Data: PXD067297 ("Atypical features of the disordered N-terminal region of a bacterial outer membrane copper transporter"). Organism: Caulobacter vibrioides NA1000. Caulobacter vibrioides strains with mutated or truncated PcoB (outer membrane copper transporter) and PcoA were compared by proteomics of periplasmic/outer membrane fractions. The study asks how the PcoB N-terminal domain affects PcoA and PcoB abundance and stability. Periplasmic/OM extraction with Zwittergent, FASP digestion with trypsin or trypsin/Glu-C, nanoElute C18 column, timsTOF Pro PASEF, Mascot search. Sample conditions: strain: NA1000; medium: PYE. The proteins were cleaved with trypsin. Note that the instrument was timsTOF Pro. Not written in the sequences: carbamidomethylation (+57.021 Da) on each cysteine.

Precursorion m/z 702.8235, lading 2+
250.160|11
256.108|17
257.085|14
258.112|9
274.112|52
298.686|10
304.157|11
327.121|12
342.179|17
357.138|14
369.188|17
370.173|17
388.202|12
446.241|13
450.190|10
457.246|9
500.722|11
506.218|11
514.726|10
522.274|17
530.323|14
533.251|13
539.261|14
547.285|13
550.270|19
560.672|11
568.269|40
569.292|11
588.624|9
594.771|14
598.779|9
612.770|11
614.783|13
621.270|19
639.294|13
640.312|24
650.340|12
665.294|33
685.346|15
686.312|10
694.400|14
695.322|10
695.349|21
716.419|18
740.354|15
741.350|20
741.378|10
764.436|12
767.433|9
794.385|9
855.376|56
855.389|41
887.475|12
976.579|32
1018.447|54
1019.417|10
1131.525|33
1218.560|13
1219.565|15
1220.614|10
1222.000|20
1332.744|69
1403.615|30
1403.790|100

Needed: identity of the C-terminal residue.
Arginine, written R.

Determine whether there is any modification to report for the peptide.
No modification to report.

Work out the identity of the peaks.
* 304.16 = y2
* 568.27 = y4
* 740.35 = y6
* 855.39 = y7
* 1018.45 = y8
* 1131.53 = y9
* 1218.56 = y10
* 550.27 = b4
* 665.29 = b5
* 500.72 = y8-H2O++
* 256.11 = b2-H2O
* 369.19 = b3-H2O
* 1219.57 = y10 iso1

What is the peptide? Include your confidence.
WSLYDTAYTER (secure, 99%)

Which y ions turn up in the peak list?
y2, y4, y6, y7, y8, y9 and y10.

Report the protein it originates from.
Xaa-pro dipeptidyl-peptidase (CCNA_02237, A0A0H3CBJ5), residues 632 to 642.